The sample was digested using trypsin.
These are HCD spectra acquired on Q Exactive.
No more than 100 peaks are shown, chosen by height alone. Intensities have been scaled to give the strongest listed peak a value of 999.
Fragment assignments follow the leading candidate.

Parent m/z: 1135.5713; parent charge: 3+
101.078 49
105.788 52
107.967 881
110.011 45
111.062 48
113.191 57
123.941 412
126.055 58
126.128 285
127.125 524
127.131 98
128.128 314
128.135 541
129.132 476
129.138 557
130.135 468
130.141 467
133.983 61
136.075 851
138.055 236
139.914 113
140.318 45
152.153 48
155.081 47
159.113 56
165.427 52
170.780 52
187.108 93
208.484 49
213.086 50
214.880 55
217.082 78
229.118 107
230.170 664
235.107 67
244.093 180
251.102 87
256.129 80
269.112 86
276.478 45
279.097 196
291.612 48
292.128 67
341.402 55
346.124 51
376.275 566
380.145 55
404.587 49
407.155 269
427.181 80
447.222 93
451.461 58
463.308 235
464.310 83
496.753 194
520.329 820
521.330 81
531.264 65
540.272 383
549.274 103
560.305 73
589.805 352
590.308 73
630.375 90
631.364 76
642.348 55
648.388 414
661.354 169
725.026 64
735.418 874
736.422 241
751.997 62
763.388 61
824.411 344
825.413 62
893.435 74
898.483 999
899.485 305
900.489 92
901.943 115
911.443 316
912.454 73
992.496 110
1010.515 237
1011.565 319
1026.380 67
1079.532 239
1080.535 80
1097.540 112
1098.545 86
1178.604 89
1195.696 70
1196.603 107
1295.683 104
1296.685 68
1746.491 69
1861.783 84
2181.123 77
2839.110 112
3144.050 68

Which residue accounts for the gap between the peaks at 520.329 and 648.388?
They sit 128.059 apart, and that matches glutamine (Q) (residue mass 128.059).

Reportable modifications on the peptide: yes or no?
Yes. The peptide carries the following: a TMT 6/10/11-plex tag on the N-terminus and a TMT 6/10/11-plex tag on K26.

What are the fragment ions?
y1: 376.275
y2: 463.308
y3: 520.329
y4: 648.388
y5: 735.418
y6: 898.483
y7: 1011.565
y9: 1195.696
b3: 560.305
b4: 661.354
b5: 824.411
b6: 911.443
b7: 1010.515
b8: 1097.540
b9: 1196.603
b10: 1295.683
y4-H2O: 630.375
y4-NH3: 631.364
b6-H2O: 893.435
b7-H2O: 992.496
b8-H2O: 1079.532
b9-H2O: 1178.604
int SV-CO: 159.113
int SV: 187.108
int TD: 217.082
int VE: 229.118
int YA: 235.107
int DQ: 244.093
int YS: 251.102
int DY: 279.097
int QY: 292.128
int ETD: 346.124
int TDY: 380.145
int YDQ: 407.155
Imm-Y: 136.075
cleaved tag: 230.170
reporter ion: 126.128
reporter ion: 127.125
reporter ion: 127.131
reporter ion: 128.128
reporter ion: 128.135
reporter ion: 129.132
reporter ion: 129.138
reporter ion: 130.135
reporter ion: 130.141
y2 iso1: 464.310
y3 iso1: 521.330
y5 iso1: 736.422
b5 iso1: 825.413
y6 iso1: 899.485
y6 iso2: 900.489
b6 iso1: 912.454
b8-H2O iso1: 1080.535
b8 iso1: 1098.545
b10 iso1: 1296.685

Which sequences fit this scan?
(+229.16)-WGSTYSVSVVETDYDQYALLYSQGSK(+229.16)
Confidence in the match: almost certain